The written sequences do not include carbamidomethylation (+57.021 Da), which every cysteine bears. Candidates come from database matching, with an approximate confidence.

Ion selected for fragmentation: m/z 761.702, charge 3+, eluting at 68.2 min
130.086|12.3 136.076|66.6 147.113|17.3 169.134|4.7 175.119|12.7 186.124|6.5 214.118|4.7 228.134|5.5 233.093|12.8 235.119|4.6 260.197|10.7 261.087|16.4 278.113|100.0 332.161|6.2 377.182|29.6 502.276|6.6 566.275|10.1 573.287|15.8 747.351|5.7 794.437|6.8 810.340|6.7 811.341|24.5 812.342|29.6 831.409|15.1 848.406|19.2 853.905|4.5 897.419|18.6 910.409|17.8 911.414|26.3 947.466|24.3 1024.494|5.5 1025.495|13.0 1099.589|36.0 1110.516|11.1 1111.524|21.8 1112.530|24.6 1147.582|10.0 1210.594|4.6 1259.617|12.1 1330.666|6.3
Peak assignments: 130.09 -> y1-NH3, 136.08 -> Y immonium, 147.11 -> y1, 186.12 -> int NV-CO, 214.12 -> int NV, 235.12 -> int PH, 260.20 -> y2, 261.09 -> b2-NH3, 278.11 -> b2, 377.18 -> b3, 794.44 -> y8, 853.91 -> y17++, 897.42 -> y18++, 1099.59 -> y11, 1259.62 -> y12, 1330.67 -> y13
Assignment: YNVISGTSMACPHASAAAAYIK
Match probability: 90%
Modified residues: only the fixed ones; Molecular formula: C99H155N27O31S2; Monoisotopic mass: 2282.0824 Da; Backbone bonds with an ion: 10 of 21; Species: Cajanus cajan; Order not shown by the fragments: Y1-N2, G6-M9, P12-A14, S15-Y20

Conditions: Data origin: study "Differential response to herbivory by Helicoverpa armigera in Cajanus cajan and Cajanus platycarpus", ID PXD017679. organism=Cajanus cajan. Sample details: material: leaf. Cleavage enzyme: trypsin. The mass spectrometer was Q Exactive HF.